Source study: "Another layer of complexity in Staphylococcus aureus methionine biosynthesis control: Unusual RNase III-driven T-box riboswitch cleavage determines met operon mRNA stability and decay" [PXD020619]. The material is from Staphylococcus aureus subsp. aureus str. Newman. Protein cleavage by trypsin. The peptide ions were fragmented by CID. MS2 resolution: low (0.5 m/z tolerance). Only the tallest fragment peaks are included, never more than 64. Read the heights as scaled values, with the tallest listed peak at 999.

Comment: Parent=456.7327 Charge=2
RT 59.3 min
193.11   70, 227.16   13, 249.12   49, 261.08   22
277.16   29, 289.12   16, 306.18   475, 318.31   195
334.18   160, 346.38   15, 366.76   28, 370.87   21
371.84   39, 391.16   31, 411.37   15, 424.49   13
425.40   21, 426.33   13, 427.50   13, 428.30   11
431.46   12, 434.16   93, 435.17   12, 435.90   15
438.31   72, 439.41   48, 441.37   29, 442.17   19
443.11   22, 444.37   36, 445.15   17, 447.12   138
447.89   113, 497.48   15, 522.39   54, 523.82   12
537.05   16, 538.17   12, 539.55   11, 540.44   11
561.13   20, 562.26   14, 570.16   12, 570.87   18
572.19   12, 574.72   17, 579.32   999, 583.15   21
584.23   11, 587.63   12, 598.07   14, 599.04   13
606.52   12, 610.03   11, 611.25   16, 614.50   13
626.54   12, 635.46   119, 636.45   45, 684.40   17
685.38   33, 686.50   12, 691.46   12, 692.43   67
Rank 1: unidentified
Observed mass: 911.451 Da